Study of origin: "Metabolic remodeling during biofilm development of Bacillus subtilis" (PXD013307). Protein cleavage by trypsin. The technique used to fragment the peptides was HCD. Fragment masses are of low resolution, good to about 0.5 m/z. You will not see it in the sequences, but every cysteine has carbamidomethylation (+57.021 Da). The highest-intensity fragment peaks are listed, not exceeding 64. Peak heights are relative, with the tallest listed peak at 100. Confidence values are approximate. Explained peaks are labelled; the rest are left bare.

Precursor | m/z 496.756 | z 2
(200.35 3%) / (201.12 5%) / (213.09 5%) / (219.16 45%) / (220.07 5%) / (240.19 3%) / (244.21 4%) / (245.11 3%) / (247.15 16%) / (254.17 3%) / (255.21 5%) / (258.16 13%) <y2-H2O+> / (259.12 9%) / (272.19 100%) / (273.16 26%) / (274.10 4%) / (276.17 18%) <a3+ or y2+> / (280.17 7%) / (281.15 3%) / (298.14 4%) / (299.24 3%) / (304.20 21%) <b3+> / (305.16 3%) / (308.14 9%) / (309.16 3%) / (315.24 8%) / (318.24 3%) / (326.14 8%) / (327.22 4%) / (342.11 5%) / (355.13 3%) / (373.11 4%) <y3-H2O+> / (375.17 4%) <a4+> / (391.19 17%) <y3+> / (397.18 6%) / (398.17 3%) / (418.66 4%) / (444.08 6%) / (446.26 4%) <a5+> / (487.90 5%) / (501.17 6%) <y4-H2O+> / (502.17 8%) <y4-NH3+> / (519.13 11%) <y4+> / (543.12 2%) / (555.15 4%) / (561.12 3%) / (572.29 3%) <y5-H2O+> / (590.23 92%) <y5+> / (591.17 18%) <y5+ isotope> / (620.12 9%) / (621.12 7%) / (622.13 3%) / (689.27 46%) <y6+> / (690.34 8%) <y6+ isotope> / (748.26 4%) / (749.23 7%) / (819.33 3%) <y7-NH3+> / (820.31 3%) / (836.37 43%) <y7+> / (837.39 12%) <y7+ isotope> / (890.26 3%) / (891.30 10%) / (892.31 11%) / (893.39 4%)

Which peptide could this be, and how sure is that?
GVFVAQDEK (confidence 99%)

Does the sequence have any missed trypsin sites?
No, none.

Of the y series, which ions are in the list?
y3, y4, y5, y6 and y7.